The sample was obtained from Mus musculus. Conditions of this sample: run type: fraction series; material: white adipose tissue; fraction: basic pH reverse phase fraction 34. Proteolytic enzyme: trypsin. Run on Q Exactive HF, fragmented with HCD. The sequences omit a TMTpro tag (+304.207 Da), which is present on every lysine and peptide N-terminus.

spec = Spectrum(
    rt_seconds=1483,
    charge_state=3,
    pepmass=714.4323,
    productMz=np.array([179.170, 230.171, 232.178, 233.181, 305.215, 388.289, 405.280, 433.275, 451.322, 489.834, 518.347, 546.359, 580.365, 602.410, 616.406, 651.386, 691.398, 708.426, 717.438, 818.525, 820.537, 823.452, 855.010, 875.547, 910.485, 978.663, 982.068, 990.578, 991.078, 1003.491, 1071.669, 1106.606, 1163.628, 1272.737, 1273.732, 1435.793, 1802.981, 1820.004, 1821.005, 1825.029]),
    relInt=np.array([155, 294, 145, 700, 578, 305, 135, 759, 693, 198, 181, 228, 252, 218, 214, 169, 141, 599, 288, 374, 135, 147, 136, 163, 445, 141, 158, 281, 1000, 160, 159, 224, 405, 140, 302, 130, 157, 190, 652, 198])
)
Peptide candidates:
#1 QLKGPVSDQEK: almost certain
Elemental formula: C76[13C]21H164N18[15N]6O28
Share of listed intensity explained: 48%
Cleavages seen: 9 of 10
From protein: Diazepam-binding inhibitor-like 5 (Dbil5, O09035)
Protein positions: 15-25
Protein's organism: Mus musculus
Ions assigned: 433.275 b1, 451.322 y1, 708.426 y3, 305.215 intact tag, 910.485 y5, 1163.628 y8, 717.438 b8^2+, 580.365 y2, 546.359 b2, 1106.606 y7, 616.406 b6^2+, 489.834 b3^2+, 518.347 b4^2+, 823.452 y4, 691.398 y3-17, 978.663 b3, 855.010 y10^2+, 405.280 a1